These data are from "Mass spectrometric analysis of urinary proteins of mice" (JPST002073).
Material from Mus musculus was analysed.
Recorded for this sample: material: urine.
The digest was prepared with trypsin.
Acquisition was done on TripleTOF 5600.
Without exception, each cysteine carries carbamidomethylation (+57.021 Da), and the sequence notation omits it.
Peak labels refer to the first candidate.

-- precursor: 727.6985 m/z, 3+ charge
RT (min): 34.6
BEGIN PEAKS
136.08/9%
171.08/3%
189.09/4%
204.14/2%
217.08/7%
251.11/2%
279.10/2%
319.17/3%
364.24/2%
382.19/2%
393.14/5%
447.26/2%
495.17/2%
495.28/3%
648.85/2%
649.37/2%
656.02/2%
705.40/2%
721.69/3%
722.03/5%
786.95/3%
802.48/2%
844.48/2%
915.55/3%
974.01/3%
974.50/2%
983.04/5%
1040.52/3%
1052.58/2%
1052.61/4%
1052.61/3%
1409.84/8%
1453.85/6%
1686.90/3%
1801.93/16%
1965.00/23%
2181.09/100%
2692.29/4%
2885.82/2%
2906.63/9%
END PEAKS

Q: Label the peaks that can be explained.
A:
| m/z | ion |
|---|---|
| 319.17 | y3 |
| 447.26 | y4 |
| 802.48 | y7 |
| 915.55 | y8 |
| 1052.61 | y9 |
| 1409.84 | y12 |
| 786.95 | y13^2+ |
| 1801.93 | y15 |
| 1965.00 | y16 |
| 983.04 | y16^2+ |
| 1040.52 | y17^2+ |
| 217.08 | b2 |
| 495.17 | b4 |
| 974.01 | y16-H2O^2+ |
| 974.50 | y16-NH3^2+ |
| 189.09 | a2 |
| 721.69 | parent-H2O^3+ |
| 722.03 | parent-NH3^3+ |
| 2181.09 | parent |
| 382.19 | MIH internal |
| 393.14 | YDN internal |
| 495.28 | IMIH internal |

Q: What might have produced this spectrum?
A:
#1 TDYDNYIMIHLINKKDGK (firm, 99%)

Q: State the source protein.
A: Major urinary protein 3 (Mup3, P04939), residues 117 to 134.

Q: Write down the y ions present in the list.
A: y3, y4, y7, y8, y9, y12, y13, y15, y16 and y17.

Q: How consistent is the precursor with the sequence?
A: Expected m/z 727.7051; deviation -9.1 ppm.

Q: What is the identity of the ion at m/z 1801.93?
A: At m/z 1801.93: y15, corresponding to the last 15 residues (DNYIMIHLINKKDGK), charge 1+.